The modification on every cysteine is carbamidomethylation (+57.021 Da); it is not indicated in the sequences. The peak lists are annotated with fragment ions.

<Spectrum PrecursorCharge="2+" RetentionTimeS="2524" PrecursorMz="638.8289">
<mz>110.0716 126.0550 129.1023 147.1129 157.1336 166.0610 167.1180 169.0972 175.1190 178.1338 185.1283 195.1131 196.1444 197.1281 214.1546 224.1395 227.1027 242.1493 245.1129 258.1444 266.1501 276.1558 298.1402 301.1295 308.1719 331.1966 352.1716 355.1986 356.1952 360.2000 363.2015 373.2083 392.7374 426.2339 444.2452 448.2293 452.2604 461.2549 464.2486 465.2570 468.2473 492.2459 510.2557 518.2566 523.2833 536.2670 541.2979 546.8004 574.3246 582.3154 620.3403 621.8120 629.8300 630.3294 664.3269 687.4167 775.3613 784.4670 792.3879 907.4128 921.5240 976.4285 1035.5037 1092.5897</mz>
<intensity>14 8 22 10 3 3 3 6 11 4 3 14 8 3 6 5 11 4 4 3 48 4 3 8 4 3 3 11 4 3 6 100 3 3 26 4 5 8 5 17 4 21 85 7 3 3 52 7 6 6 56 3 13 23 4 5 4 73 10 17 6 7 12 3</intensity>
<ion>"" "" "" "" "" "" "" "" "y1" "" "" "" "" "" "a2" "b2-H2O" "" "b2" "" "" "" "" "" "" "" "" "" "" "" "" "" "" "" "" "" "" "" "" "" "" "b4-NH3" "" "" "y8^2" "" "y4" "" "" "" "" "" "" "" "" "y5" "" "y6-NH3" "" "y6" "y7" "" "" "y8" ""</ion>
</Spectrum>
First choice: QLKDQQMVMR
Confidence: highly likely, 90%
PTMs: none
Formula: C52H93N17O16S2
Explained intensity: 10%
Observed mass: 1275.643 Da

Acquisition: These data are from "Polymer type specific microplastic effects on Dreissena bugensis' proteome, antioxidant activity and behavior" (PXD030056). The sample material stems from Dreissena rostriformis bugensis. Experimental condition: material: digestive gland. Digested with trypsin. The instrument was Q Exactive HF-X.